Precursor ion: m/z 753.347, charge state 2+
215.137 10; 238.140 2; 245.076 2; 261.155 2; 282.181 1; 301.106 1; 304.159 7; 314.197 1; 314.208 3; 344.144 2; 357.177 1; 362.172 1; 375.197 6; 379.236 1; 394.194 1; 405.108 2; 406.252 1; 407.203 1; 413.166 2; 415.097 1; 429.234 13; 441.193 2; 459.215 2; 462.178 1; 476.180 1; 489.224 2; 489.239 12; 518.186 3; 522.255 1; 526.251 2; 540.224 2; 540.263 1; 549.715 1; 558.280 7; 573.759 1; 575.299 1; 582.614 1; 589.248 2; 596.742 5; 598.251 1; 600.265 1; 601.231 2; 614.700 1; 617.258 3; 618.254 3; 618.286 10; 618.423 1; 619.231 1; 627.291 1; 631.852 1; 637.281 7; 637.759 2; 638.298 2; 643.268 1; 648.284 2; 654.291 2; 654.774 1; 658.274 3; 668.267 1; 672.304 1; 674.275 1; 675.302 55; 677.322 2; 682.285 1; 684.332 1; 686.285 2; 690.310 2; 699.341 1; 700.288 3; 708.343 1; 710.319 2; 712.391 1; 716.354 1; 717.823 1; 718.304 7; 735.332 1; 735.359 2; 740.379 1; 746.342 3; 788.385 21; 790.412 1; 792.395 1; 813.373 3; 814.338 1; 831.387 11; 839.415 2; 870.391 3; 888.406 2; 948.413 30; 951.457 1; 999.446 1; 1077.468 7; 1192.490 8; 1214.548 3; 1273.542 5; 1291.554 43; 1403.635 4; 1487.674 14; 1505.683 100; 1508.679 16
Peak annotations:
- 304.159: y2
- 375.197: y3
- 489.239: y4
- 618.286: y5
- 675.302: y6
- 788.385: y7
- 948.413: y8
- 1077.468: y9
- 1192.490: y10
- 596.742: y10++
- 1291.554: y11
- 215.137: b2
- 314.208: b3
- 429.234: b4
- 558.280: b5
- 718.304: b6
- 831.387: b7
- 888.406: b8
- 600.265: y5-H2O
- 658.274: y6-NH3
- 1273.542: y11-H2O
- 637.281: y11-H2O++
- 637.759: y11-NH3++
- 540.263: b5-H2O
- 700.288: b6-H2O
- 813.373: b7-H2O
- 870.391: b8-H2O
- 999.446: b9-H2O
- 690.310: a6
- 1505.683: precursor
- 245.076: int DE
- 344.144: int VDE
- 405.108: int DEC[+57.0215]
- 518.186: int DEC[+57.0215]L
Sequences that fit:
#1 TLVDEC[+57.0215]LGENAER [99%]
Modifications: carbamidomethylation on C6
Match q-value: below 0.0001
Protein: Protein transport protein SEC1 (SEC1, P30619)
Location: 373-385
Organism: Saccharomyces cerevisiae
Neutral mass: 1504.679 Da
Residues the ladder does not order: T1-L2, E12-R13

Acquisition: The sample derives from Saccharomyces cerevisiae. Sample conditions: strain: BY4741; material: isolated vacuoles; genotype: vps35 deletion; time: stationary phase. For digestion, trypsin was used. MS instrument: timsTOF Pro.